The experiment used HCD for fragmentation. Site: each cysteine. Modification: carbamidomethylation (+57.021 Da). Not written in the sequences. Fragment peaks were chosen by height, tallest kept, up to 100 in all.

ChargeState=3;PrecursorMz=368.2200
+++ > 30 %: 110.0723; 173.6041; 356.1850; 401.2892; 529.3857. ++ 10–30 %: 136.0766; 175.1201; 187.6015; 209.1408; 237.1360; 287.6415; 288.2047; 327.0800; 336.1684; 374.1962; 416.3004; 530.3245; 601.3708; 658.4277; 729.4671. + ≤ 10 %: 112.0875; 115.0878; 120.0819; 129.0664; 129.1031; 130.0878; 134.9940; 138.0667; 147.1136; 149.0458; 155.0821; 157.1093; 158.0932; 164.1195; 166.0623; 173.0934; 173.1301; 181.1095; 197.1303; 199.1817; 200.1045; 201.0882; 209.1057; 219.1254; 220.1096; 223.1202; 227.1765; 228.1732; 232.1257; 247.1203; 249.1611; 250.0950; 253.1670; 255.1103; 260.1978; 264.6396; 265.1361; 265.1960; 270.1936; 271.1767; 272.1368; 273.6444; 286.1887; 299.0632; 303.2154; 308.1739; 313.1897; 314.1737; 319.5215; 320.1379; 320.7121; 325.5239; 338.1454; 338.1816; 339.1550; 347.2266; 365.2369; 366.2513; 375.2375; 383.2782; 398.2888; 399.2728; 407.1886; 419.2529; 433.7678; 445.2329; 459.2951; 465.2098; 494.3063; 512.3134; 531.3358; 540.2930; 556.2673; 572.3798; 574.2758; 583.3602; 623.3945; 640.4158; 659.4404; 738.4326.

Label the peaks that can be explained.
147.1136 = y1+ +K | 303.2154 = y2+ +R | 416.3004 = y3+ +L | 529.3857 = y4+ +L | 265.1960 = y4++ | 658.4277 = y5+ +E | 729.4671 = y6+ +A | 365.2369 = y6++ | 433.7678 = y7++ +H | 237.1360 = b2+ +HV | 374.1962 = b3+ +H | 187.6015 = b3++ | 445.2329 = b4+ +A | 223.1202 = b4++ | 574.2758 = b5+ +E | 287.6415 = b5++ | 129.1031 = y1-H2O+ | 130.0878 = y1-NH3+ | 286.1887 = y2-NH3+ | 398.2888 = y3-H2O+ | 399.2728 = y3-NH3+ | 640.4158 = y5-H2O+ | 320.7121 = y5-H2O++ | 219.1254 = b2-H2O+ | 356.1850 = b3-H2O+ | 556.2673 = b5-H2O+ | 209.1408 = a2+ | 173.0934 = internal-AE-CO | 181.1095 = internal-HA-CO | 199.1817 = internal-LL-CO | 201.0882 = internal-AE | 209.1057 = internal-HA | 227.1765 = internal-LL | 270.1936 = internal-LR | 308.1739 = internal-VHA | 314.1737 = internal-AEL | 320.1379 = internal-HAE-H2O | 338.1454 = internal-HAE | 383.2782 = internal-LLR | 110.0723 = Imm-H | 112.0875 = Imm-R-NH3

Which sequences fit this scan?
HVHAELLRK [90%]

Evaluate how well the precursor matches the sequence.
Computed m/z 368.2208, giving -2.3 ppm error.

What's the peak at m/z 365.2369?
The identity of the m/z 365.2369 peak is y6++: the last 6 residues (AELLRK), charge 2+.

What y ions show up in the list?
y1, y2, y3, y4, y5, y6 and y7.

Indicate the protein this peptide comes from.
Huntingtin-interacting protein 1-related protein (HIP1R, O75146), residues 459 to 467.